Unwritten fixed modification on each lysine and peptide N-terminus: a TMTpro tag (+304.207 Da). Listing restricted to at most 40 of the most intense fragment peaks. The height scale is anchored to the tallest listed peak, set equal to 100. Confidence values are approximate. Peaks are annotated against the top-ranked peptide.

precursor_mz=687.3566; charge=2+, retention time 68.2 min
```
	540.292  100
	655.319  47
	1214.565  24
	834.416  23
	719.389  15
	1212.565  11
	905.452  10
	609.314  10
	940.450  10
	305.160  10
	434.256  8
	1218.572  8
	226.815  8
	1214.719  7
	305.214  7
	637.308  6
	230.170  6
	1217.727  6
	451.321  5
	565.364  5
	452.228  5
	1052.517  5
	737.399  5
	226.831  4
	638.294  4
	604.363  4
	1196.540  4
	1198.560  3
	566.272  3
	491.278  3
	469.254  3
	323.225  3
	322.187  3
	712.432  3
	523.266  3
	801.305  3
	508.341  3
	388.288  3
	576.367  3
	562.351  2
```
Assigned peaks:
322.187 y_2 +FR
469.254 y_3 +F
540.292 y_4 +A
655.319 y_5 +N[+0.9840]
940.450 y_8 +GLD
434.256 b_1 +E
491.278 b_2 +G
604.363 b_3 +L
719.389 b_4 +D
834.416 b_5 +N[+0.9840]
905.452 b_6 +A
1052.517 b_7 +F
305.160 y_2-NH3
452.228 y_3-NH3
523.266 y_4-NH3
638.294 y_5-NH3
576.367 a_3
305.214 cleaved tag
Interpretation: EGLDN[+0.9840]AFFR
Conf.: 99%
Modified residues: deamidation on N5; Monoisotopic mass: 1372.6948 Da; Error: +2.8 ppm; Protein: DNA binding HTH domain-containing protein (Bd1238, Q6MNL0); Taxon: Bdellovibrio bacteriovorus

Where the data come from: Protein cleavage by trypsin. Instrument | Orbitrap Fusion Lumos.